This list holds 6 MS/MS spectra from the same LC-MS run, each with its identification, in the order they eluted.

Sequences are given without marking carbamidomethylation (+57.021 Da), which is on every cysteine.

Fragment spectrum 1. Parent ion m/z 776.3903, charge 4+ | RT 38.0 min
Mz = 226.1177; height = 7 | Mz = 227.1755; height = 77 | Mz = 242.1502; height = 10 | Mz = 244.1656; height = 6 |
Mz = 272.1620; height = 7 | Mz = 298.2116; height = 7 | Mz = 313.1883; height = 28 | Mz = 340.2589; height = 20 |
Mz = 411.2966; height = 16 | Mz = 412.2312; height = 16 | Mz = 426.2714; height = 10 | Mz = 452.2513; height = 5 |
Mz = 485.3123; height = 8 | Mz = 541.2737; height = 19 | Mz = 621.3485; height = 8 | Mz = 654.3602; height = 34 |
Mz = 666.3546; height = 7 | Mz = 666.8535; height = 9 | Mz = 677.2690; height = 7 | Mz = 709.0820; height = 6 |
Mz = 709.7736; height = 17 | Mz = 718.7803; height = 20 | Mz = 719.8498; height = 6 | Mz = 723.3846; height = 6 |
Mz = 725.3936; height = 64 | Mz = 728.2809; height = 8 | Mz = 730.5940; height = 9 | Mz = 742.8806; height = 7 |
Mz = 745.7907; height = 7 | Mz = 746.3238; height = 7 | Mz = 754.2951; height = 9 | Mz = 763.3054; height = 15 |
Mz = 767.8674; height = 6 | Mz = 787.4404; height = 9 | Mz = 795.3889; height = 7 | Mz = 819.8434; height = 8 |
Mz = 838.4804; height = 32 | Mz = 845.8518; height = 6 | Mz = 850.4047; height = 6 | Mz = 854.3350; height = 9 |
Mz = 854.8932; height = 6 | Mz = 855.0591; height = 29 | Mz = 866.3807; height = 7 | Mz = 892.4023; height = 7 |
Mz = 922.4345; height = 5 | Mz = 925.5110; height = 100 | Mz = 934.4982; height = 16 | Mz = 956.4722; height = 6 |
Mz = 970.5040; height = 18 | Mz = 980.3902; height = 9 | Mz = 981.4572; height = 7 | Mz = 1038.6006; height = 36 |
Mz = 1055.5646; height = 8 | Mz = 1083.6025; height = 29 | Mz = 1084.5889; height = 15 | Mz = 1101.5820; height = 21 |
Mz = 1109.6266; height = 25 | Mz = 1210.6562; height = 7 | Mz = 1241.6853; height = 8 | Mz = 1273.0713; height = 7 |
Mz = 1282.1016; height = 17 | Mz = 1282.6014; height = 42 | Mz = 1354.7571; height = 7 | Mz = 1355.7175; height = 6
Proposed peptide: LLLAQPGCNGHLEDNDGSTALSIALEAGHK selected as M+1 - 90%
Annotated peaks: QP internal = 226.1177; b2+ = 227.1755; ALS internal = 272.1620; LLA internal = 298.2116; LAQ internal = 313.1883; b3+ = 340.2589; b4+ = 411.2966; y4+ = 412.2312; LLAQ internal = 426.2714; y14+++ = 452.2513; y5+ = 541.2737; y6+ = 654.3602; y7+ = 725.3936; y8+ = 838.4804; y25+++ = 855.0591; y9+ = 925.5110; y10+ = 1038.6006; y11+ = 1109.6266; y12+ = 1210.6562; y25-H2O++ = 1273.0713; y25++ = 1282.1016; y25++ 13C = 1282.6014; y14+ = 1354.7571

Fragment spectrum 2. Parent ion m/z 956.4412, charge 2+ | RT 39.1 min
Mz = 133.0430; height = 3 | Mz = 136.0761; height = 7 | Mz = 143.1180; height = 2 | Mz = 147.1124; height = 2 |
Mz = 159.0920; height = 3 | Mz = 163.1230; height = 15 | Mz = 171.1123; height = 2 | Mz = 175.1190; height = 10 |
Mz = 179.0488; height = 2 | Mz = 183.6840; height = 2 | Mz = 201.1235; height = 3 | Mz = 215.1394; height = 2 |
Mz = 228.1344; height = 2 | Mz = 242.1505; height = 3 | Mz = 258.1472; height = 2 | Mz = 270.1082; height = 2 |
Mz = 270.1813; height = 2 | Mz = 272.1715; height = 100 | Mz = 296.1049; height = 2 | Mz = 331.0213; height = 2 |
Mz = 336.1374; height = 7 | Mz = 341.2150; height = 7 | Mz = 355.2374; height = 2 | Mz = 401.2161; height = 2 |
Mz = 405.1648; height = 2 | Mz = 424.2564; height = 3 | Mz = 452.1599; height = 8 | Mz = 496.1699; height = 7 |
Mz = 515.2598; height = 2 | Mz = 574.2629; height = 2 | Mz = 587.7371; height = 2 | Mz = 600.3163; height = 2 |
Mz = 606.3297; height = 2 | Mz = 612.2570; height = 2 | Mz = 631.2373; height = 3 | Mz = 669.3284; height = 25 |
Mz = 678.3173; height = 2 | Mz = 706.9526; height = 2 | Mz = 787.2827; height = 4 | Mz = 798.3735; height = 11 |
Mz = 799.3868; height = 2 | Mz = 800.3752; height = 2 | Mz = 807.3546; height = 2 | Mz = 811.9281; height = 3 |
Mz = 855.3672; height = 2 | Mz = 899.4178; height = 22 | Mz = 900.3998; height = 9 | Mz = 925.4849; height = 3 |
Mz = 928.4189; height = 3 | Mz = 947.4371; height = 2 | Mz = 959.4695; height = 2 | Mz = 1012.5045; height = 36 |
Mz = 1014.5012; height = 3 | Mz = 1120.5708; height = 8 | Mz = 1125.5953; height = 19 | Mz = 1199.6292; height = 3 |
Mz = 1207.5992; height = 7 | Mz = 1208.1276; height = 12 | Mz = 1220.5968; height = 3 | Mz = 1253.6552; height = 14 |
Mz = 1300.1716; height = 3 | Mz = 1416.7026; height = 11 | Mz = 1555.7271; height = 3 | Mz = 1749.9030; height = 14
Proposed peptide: MGFCYQILTEPNADPR - 99%
Annotated peaks: Imm-C(cam) = 133.0430; Imm-Y = 136.0761; y1+ = 175.1190; LT internal = 215.1394; QI internal = 242.1505; y2+ = 272.1715; b3+ = 336.1374; CYQ internal = 452.1599; b4+ = 496.1699; y6+ = 669.3284; b6+ = 787.2827; y7+ = 798.3735; y8+ = 899.4178; parent-H2O++ = 947.4371; y9+ = 1012.5045; y10+ = 1125.5953; y11+ = 1253.6552; y12+ = 1416.7026

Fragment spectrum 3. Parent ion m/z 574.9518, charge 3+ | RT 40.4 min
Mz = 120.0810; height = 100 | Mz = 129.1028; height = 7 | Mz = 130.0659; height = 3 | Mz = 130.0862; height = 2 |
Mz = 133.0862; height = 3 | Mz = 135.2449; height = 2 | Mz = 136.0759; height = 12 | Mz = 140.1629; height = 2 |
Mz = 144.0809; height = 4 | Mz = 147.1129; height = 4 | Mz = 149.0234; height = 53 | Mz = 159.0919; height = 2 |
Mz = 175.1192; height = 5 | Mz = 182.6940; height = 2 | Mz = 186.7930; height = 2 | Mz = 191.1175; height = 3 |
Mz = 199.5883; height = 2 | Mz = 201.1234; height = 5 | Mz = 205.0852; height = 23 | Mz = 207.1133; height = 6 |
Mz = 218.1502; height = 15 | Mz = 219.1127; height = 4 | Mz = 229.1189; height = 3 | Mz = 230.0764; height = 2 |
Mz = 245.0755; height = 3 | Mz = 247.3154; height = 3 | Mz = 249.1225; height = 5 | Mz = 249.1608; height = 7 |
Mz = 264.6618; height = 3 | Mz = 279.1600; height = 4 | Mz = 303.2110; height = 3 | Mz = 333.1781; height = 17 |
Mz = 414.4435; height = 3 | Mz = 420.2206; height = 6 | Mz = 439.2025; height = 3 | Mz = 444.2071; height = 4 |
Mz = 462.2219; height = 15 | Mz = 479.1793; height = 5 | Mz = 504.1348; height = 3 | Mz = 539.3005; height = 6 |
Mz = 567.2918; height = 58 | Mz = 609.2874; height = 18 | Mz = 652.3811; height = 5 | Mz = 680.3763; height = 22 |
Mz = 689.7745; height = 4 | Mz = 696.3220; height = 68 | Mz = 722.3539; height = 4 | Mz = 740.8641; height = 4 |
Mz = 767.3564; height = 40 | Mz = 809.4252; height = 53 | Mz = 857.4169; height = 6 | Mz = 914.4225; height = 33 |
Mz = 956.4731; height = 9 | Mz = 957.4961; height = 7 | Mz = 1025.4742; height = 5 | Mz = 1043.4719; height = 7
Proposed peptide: KGYAFIEFASFEDAK - 99%
Annotated peaks: Imm-F = 120.0810; y1-H2O+ = 129.1028; y1-NH3+ = 130.0862; Imm-Y = 136.0759; y1+ = 147.1129; AF-CO internal = 191.1175; y2-NH3+ = 201.1234; y2+ = 218.1502; AF internal = 219.1127; ED internal = 245.0755; y3+ = 333.1781; b4+ = 420.2206; y4-H2O+ = 444.2071; y4+ = 462.2219; SFED internal = 479.1793; a5+ = 539.3005; b5+ = 567.2918; y5+ = 609.2874; a6+ = 652.3811; b6+ = 680.3763; y6+ = 696.3220; y7+ = 767.3564; b7+ = 809.4252; y8+ = 914.4225; b8+ = 956.4731; y9-H2O+ = 1025.4742; y9+ = 1043.4719

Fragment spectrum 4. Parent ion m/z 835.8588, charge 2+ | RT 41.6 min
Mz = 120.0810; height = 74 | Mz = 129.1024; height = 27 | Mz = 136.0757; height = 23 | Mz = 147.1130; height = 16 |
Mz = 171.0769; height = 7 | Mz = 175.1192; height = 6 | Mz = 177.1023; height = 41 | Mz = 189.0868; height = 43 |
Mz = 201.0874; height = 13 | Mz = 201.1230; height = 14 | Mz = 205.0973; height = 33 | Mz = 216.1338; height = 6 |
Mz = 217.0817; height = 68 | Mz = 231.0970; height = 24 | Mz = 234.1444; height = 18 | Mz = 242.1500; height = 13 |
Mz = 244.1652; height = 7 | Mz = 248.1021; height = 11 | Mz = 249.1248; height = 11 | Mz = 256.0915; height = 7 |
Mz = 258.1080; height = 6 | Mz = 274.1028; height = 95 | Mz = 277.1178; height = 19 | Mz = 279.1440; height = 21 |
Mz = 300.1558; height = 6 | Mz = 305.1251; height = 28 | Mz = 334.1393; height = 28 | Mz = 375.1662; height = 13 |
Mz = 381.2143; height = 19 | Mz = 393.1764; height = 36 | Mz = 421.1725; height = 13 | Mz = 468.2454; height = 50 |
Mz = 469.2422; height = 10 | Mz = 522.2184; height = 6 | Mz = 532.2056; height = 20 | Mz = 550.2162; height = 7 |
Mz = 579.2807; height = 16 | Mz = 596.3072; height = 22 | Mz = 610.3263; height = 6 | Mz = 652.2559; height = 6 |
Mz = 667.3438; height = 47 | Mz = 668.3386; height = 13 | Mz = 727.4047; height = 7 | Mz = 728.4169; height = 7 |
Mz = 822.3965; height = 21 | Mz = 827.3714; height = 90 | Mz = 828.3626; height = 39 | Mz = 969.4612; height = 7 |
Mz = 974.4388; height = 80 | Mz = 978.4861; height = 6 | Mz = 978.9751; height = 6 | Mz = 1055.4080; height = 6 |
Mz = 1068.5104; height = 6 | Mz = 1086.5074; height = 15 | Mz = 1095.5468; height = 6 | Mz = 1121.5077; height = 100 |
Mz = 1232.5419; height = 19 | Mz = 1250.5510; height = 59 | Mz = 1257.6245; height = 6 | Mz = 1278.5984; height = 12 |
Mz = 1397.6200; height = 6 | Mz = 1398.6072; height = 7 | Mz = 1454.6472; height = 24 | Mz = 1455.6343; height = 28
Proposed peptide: SEGFEFFCAQSFSK - 99%
Annotated peaks: Imm-F = 120.0810; y1-H2O+ = 129.1024; y1+ = 147.1130; GF-CO internal = 177.1023; a2+ = 189.0868; GF internal = 205.0973; y2-H2O+ = 216.1338; b2+ = 217.0817; y2+ = 234.1444; FE-CO internal = 249.1248; b3-H2O+ = 256.0915; b3+ = 274.1028; FE internal = 277.1178; EGF internal = 334.1393; y3+ = 381.2143; a4+ = 393.1764; b4+ = 421.1725; y4+ = 468.2454; a5+ = 522.2184; b5-H2O+ = 532.2056; b5+ = 550.2162; y5-NH3+ = 579.2807; y5+ = 596.3072; y6+ = 667.3438; y7+ = 827.3714; y8+ = 974.4388; y9+ = 1121.5077; y10-H2O+ = 1232.5419; y10+ = 1250.5510; y11+ = 1397.6200; y12+ = 1454.6472

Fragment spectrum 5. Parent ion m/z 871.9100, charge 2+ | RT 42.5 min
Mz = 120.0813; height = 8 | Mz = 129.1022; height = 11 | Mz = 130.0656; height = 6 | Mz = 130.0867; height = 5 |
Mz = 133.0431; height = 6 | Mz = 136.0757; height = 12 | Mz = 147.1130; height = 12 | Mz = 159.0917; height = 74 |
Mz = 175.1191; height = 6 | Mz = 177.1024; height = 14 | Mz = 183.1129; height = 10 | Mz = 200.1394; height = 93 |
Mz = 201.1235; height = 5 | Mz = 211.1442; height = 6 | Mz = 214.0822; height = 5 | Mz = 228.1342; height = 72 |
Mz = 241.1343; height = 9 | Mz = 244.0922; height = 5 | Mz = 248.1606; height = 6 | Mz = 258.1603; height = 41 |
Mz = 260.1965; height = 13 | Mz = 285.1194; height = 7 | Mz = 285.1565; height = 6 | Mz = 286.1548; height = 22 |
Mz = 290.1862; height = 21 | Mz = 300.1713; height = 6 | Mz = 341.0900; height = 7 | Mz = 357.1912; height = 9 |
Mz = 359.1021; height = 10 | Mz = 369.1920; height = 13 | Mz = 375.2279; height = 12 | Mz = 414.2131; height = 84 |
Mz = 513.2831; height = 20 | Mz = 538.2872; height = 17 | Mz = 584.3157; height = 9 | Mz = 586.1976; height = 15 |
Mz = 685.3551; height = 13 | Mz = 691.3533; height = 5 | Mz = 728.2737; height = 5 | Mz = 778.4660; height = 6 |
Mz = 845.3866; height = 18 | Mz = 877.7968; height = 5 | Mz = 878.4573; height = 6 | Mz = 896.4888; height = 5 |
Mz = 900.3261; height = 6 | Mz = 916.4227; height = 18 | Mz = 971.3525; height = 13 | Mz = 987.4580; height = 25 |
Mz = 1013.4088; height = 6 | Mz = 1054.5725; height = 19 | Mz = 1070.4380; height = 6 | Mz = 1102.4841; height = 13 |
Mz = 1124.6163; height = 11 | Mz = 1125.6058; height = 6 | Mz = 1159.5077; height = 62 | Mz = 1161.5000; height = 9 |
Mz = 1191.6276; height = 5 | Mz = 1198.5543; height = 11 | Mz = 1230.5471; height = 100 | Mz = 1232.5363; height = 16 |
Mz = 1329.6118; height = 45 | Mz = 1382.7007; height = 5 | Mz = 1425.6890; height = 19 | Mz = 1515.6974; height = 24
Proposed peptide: NIWVAGDAACFYDIK - 99%
Annotated peaks: Imm-F = 120.0813; y1-H2O+ = 129.1022; y1-NH3+ = 130.0867; Imm-C(cam) = 133.0431; Imm-Y = 136.0757; y1+ = 147.1130; Imm-W = 159.0917; a2+ = 200.1394; b2+ = 228.1342; AGD internal = 244.0922; WV-CO internal = 258.1603; y2+ = 260.1965; WV internal = 286.1548; IW internal = 300.1713; WVA internal = 357.1912; y3+ = 375.2279; b3+ = 414.2131; b4+ = 513.2831; y4+ = 538.2872; b5+ = 584.3157; CFYD internal = 586.1976; y5+ = 685.3551; y6+ = 845.3866; y7+ = 916.4227; y8+ = 987.4580; y9+ = 1102.4841; y10+ = 1159.5077; y11+ = 1230.5471; y12+ = 1329.6118; y13+ = 1515.6974

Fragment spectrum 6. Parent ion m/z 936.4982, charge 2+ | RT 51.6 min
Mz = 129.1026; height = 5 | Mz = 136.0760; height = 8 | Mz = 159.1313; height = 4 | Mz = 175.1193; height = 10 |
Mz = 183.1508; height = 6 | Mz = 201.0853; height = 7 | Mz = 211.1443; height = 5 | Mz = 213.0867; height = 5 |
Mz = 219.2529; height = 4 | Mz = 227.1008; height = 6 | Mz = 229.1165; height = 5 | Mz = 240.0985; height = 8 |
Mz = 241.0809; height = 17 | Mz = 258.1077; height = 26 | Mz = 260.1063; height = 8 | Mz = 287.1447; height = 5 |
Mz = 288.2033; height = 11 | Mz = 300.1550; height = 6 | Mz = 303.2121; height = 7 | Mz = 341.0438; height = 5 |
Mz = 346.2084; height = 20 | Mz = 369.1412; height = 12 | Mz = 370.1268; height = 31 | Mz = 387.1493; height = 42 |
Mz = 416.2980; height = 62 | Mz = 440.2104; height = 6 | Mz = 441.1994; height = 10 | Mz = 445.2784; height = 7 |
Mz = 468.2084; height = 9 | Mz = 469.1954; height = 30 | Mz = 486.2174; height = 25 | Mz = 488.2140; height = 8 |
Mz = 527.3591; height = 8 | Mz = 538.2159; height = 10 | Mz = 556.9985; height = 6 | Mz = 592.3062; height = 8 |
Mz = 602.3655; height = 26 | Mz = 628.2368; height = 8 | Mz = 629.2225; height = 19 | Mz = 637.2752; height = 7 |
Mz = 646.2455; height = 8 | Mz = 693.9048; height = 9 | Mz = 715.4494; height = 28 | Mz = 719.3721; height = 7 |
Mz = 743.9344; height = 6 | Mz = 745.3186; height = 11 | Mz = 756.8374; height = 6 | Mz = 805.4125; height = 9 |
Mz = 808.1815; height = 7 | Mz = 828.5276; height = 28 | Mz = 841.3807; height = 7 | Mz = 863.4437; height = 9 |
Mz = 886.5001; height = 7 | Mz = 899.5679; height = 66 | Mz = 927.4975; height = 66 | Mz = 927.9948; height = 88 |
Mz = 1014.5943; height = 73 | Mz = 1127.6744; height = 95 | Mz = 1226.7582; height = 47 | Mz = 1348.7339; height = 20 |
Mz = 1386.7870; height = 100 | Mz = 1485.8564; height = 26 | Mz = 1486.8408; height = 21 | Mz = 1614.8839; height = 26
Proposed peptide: QEEVCVIDALLADIRK - 99%
Annotated peaks: y1-H2O+ = 129.1026; EV internal = 229.1165; b2-H2O+ = 240.0985; b2-NH3+ = 241.0809; b2+ = 258.1077; VC internal = 260.1063; IDA internal = 300.1550; y2+ = 303.2121; b3-H2O+ = 369.1412; b3-NH3+ = 370.1268; b3+ = 387.1493; y3+ = 416.2980; b4-H2O+ = 468.2084; b4-NH3+ = 469.1954; b4+ = 486.2174; EVCV internal = 488.2140; y5+ = 602.3655; b5-H2O+ = 628.2368; b5-NH3+ = 629.2225; b5+ = 646.2455; y12++ = 693.9048; y6+ = 715.4494; b6+ = 745.3186; y7+ = 828.5276; b7-NH3+ = 841.3807; b15++ = 863.4437; y8+ = 899.5679; parent-H2O++ = 927.4975; parent-NH3++ = 927.9948; y9+ = 1014.5943; y10+ = 1127.6744; y11+ = 1226.7582; y12+ = 1386.7870; y13+ = 1485.8564; y14+ = 1614.8839

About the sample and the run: Taxon: Homo sapiens. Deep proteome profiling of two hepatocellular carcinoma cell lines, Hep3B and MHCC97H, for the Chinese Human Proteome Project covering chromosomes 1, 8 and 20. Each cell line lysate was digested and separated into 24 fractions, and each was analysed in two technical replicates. The sample: run type: fraction series; strain: Hep3B; material: cells; health: hepatocellular carcinoma; method: Q Exactive, data-dependent LC-MS/MS; fraction: fraction 9. Fragmented by HCD.